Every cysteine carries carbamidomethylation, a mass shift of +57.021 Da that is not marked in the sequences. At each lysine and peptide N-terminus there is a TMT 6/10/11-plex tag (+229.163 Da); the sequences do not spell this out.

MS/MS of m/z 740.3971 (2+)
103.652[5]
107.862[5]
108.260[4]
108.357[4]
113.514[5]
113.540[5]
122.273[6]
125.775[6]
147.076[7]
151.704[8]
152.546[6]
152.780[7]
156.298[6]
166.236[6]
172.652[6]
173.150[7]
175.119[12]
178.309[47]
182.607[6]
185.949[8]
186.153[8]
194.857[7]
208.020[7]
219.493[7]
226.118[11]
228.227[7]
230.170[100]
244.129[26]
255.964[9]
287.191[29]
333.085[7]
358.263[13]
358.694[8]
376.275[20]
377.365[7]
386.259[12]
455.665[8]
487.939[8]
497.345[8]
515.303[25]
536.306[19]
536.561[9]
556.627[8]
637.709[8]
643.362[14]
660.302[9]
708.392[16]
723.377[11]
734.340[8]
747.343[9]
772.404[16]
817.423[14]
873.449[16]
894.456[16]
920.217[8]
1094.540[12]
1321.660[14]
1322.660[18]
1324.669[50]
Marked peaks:
230.170 → whole tag
287.191 → b1
515.303 → b3
376.275 → y1
536.306 → y2
873.449 → b7
772.404 → b6
894.456 → y6
708.392 → y4
643.362 → b5
358.263 → a2
1094.540 → y8
386.259 → b2
Candidate: GVEAGETACK (almost certain)
Modifications: only the fixed ones; Formula: C56[13C]8H108N14[15N]2O21S; Monoisotopic mass: 1478.7805 Da; Error: -0.6 ppm; Share of listed intensity explained: 40%; Bonds covered: 9 of 9; Source protein: Ornithine aminotransferase, mitochondrial (Oat, P29758); Position in protein: 142-151; Neutral mass: 1478.780 Da; Specificity: one end was not made by the enzyme; Stretches of unproven order: none

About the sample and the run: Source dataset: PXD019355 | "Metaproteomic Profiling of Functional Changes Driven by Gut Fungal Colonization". The material is from Mus musculus. Jejunal tissue lysed by bead-beating, trypsin digested, TMT 6-plex labelled, C18 nanoLC 120 min gradient, Orbitrap Fusion Lumos with MS2 and MS3 (SPS) acquisition. Sample conditions: material: jejunal tissue. enzyme=trypsin. For these measurements the instrument was Orbitrap Fusion Lumos and fragmentation was done by HCD.